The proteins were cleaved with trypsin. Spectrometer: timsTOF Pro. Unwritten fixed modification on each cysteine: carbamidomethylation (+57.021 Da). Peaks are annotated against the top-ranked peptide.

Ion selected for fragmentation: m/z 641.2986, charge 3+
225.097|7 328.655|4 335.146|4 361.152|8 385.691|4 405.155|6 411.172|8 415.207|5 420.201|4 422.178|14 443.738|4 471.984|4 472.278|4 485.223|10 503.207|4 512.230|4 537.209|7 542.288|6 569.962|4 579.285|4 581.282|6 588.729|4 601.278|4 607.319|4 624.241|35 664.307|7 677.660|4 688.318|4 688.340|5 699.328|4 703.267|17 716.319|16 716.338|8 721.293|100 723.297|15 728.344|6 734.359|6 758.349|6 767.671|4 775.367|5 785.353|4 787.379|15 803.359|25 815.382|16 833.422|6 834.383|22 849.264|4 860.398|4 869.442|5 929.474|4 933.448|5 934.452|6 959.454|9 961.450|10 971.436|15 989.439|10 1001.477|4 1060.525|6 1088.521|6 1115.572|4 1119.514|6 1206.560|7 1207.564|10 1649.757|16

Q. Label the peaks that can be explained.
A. 335.15 is y(2), 422.18 is y(3), 537.21 is y(4), 624.24 is y(5), 721.29 is y(6), 361.15 is y(6)^2+, 834.38 is y(7), 933.45 is y(8), 1119.51 is y(9), 1206.56 is y(10), 579.29 is b(6), 716.34 is b(7), 803.36 is b(8), 989.44 is b(9), 1088.52 is b(10), 405.16 is y(3)-NH3, 699.33 is y(12)-NH3^2+, 785.35 is b(8)-H2O, 971.44 is b(9)-H2O, 688.34 is a(7), 1060.53 is a(10), 961.45 is precursor^2+, 225.10 is internal HS, 1207.56 is y(10) isotope

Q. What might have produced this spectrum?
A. SSVSFAHSWVLPSDSCR [confident]

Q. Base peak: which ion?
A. The m/z 721.293 peak is y(6), meaning the last 6 residues (PSDSCR), charge 1+.